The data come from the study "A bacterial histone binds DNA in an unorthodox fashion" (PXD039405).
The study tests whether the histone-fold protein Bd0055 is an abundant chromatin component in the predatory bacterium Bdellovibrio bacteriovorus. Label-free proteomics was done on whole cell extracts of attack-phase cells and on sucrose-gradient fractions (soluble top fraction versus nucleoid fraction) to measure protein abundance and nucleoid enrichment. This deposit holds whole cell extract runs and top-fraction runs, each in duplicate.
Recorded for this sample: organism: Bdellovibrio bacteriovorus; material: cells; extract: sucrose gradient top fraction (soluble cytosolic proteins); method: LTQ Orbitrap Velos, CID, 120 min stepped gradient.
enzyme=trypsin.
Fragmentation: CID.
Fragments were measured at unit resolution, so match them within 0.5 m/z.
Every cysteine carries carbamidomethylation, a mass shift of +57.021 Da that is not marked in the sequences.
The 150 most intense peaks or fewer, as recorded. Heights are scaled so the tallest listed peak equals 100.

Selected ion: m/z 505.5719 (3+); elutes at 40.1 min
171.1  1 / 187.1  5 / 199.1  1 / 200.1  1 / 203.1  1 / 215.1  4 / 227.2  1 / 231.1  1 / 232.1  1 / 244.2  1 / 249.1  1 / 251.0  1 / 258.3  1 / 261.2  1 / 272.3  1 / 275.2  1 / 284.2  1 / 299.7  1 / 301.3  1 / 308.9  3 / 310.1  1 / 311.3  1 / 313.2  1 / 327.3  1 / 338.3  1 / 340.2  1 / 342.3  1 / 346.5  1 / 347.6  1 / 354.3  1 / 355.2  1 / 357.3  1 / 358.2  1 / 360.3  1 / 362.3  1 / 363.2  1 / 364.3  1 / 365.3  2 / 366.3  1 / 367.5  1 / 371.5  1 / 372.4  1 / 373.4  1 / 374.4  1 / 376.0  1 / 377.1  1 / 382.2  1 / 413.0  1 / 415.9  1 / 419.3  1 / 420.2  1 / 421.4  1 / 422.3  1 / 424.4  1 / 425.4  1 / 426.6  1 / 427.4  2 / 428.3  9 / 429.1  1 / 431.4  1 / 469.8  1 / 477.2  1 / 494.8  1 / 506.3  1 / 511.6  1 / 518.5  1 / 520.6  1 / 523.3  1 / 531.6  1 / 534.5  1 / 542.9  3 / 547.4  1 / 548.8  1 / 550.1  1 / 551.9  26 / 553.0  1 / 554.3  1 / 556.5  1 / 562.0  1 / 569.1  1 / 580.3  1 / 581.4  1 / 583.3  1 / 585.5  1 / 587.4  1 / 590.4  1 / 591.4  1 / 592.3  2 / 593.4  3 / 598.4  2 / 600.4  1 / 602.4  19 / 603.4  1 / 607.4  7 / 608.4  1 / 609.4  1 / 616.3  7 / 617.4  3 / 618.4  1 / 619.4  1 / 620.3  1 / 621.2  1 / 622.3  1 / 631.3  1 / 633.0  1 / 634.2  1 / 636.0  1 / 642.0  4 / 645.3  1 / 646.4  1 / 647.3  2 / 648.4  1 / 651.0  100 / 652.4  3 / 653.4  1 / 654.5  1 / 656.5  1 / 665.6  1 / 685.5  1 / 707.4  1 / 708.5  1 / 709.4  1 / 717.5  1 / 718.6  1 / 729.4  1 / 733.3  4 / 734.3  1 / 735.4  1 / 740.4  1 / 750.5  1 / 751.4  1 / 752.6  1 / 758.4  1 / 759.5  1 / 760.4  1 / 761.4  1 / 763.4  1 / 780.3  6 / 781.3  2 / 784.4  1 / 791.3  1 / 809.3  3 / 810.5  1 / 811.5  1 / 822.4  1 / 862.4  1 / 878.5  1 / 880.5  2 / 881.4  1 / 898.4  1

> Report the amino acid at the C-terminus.
R (arginine).

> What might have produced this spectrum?
TLPTGGGTTHDNMGR (prob. 0.99)

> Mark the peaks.
a_2	187.1
y_13-H2O(3+)	428.3
y_11-H2O(2+)	542.9
y_11(2+)	551.9
y_5	592.3
y_12-H2O(2+)	593.4
y_12(2+)	602.4
y_13(2+)	651.0

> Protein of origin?
YdiY protein (ydiY, Q6MRC5, Bdellovibrio bacteriovorus), residues 144 to 158.